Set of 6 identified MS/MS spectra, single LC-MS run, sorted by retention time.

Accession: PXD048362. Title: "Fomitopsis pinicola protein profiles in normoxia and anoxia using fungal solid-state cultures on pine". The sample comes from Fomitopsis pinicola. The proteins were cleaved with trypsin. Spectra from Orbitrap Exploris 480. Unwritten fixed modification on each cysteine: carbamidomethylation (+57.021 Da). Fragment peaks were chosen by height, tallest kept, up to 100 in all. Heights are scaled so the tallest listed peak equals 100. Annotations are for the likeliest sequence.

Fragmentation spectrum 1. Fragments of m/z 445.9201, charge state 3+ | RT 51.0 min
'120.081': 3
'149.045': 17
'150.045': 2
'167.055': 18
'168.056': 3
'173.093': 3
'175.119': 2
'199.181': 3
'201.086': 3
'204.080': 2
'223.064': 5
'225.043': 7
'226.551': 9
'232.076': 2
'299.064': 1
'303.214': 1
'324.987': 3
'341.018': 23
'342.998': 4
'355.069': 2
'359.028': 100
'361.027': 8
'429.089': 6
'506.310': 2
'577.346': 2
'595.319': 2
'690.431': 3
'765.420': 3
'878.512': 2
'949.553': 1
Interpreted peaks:
* 175.119 = y1 +R
* 303.214 = y2 +K
* 595.319 = y4 +YE
* 765.420 = y6 +GL
* 878.512 = y7 +L
* 949.553 = y8 +A
* 199.181 = a2
Call: LLCALGLYEKR 90%
Elemental formula: C60H102N16O16S | Calculated mass: 1334.7380 Da | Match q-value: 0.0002 | Protein match: NADPH--cytochrome P450 reductase (FOMPIDRAFT_159000, S8EQ94) | Protein positions: 322-332 | Measured neutral mass: 1334.738 Da

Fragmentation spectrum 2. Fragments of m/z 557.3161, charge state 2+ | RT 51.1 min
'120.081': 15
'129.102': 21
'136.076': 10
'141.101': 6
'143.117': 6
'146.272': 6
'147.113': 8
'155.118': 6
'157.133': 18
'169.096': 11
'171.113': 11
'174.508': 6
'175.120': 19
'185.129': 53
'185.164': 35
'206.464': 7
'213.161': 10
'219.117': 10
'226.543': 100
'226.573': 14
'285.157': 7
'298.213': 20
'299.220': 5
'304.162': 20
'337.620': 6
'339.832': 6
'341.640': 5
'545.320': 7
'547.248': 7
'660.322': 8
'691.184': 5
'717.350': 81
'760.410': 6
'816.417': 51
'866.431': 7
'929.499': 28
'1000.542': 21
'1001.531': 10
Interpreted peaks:
* 175.120 = y1 +R
* 304.162 = y2 +E
* 547.248 = y4 +QD
* 660.322 = y5 +L
* 717.350 = y6 +G
* 816.417 = y7 +V
* 929.499 = y8 +I
* 1000.542 = y9 +A
* 185.129 = b2 +IA
* 298.213 = b3 +I
* 157.133 = a2
* 143.117 = internal GL-CO
* 171.113 = internal GL
* 185.164 = internal IV-CO
* 213.161 = internal IV
Call: IAIVGLQDER 99%
Elemental formula: C48H84N14O16 | Calculated mass: 1112.6190 Da | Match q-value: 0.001 | Protein match: WD40 repeat-like protein (FOMPIDRAFT_1021700, S8EL72) | Protein positions: 51-60 | Measured neutral mass: 1112.618 Da

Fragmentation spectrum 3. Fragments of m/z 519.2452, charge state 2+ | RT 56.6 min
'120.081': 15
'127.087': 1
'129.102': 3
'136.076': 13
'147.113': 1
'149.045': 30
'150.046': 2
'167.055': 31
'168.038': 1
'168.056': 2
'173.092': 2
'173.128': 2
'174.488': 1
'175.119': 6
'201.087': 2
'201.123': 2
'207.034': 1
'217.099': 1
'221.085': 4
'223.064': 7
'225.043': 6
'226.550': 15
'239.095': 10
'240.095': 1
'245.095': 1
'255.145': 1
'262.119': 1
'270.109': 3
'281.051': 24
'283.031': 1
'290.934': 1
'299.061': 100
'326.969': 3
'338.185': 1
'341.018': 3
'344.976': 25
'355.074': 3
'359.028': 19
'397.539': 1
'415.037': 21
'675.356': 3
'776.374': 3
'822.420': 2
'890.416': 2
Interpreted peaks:
* 175.119 = y1 +R
* 338.185 = y2 +Y
* 776.374 = y6
* 890.416 = y7 +N
* 262.119 = b2 +FN
* 245.095 = b2-NH3
* 120.081 = F immonium
* 136.076 = Y immonium
Call: FNSGFFYR 90%
Elemental formula: C51H64N12O12 | Calculated mass: 1036.4767 Da | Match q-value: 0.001 | Measured neutral mass: 1036.476 Da

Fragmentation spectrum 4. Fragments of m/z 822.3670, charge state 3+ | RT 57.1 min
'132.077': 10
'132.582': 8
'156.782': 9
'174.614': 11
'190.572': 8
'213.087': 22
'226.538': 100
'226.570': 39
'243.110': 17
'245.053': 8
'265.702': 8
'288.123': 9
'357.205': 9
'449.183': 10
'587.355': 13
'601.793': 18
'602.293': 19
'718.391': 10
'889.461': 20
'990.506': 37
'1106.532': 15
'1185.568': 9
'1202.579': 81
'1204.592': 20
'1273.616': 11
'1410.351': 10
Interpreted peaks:
* 587.355 = y5
* 718.391 = y6 +M
* 889.461 = y8 +GN
* 990.506 = y9 +T
* 1202.579 = y11 +PD
* 601.793 = y11^2+
* 1273.616 = y12 +A
* 243.110 = b3 +GGQ
* 1185.568 = y11-NH3
* 213.087 = internal PD
* 602.293 = y11^2+ M+1
Call: GGQMASEAVNCSAPDTGNMEVLAR 90%
Elemental formula: C97H161N31O38S3 | Calculated mass: 2464.0781 Da | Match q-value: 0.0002 | Protein match: Acyl-CoA dehydrogenase NM domain-like protein (DAEQUDRAFT_722791, A0A165SXG2) | Protein positions: 111-134 | Measured neutral mass: 2464.079 Da

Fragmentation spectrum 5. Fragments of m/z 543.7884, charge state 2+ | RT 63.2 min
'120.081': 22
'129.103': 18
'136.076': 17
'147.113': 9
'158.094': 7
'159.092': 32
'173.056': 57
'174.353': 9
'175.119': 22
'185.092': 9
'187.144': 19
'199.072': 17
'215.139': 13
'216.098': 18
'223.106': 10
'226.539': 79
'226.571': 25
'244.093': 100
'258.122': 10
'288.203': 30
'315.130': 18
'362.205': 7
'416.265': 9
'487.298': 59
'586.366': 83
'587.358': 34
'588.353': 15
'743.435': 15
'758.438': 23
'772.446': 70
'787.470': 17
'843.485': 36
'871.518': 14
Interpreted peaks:
* 175.119 = y1 +R
* 288.203 = y2 +L
* 416.265 = y3 +Q
* 487.298 = y4 +A
* 586.366 = y5 +V
* 772.446 = y6 +W
* 843.485 = y7 +A
* 173.056 = b2 +DG
* 244.093 = b3 +A
* 315.130 = b4 +A
* 158.094 = y1-NH3
* 216.098 = a3
* 258.122 = internal AW
* 159.092 = W immonium
Call: DGAAWVAQLR 99%
Elemental formula: C48H75N15O14 | Calculated mass: 1085.5618 Da | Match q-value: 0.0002 | Protein match: Methyltransferase type 11 domain-containing protein (FOMPIDRAFT_1021214, S8G7U6) | Protein positions: 155-164 | Measured neutral mass: 1085.562 Da

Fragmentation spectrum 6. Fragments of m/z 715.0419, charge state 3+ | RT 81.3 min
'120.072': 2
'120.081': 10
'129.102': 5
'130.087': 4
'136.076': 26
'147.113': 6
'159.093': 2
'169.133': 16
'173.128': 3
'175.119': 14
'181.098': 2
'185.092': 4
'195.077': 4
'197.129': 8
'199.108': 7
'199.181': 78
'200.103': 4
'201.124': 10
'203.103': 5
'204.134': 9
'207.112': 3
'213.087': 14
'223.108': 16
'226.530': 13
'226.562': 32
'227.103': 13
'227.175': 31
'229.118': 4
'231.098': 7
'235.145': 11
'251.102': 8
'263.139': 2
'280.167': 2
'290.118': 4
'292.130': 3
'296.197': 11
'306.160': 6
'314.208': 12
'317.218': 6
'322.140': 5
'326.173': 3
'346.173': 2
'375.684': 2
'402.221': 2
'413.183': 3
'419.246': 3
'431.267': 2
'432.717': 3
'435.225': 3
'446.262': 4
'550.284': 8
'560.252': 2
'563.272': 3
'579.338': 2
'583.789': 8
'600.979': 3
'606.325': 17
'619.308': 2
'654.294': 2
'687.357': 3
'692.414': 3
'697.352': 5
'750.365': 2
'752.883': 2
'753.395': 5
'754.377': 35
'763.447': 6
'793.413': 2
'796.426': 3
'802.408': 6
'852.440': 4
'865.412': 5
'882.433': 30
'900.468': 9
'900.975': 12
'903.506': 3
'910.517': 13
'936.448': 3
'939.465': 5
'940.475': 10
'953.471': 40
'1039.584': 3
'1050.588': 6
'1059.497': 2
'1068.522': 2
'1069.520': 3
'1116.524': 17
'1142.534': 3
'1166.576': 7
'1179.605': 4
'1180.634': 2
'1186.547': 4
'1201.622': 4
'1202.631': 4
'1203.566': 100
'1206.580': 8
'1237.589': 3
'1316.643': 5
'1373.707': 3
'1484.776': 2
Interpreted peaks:
* 147.113 = y1 +K
* 204.134 = y2 +G
* 317.218 = y3 +L
* 446.262 = y4 +E
* 903.506 = y9
* 1050.588 = y10 +F
* 1179.605 = y11 +E
* 1373.707 = y13 +GH
* 687.357 = y13^2+
* 752.883 = y14^2+ +M
* 802.408 = y15^2+ +V
* 900.468 = y17^2+ +PV
* 231.098 = b2 +ET
* 129.102 = y1-H2O
* 130.087 = y1-NH3
* 793.413 = y15-H2O^2+
* 213.087 = b2-H2O
* 326.173 = b3-H2O
* 203.103 = a2
* 120.081 = F immonium
* 900.975 = y17^2+ M+1
Call: ETLPVVMGHEFSGTIVELGK 90%
Elemental formula: C96H155N23O30S | Calculated mass: 2142.1031 Da | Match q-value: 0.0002 | Measured neutral mass: 2142.104 Da
Apparently also in the isolation window: IISYAQGFMLMR/2 at m/z 715.37, with y1 175.119, b2 227.175, y2 306.160, b3 314.208, y3 419.246, y4 550.284, y5 697.352, y6 754.377, y7 882.433, y8 953.471, y10 1203.566, y11 1316.643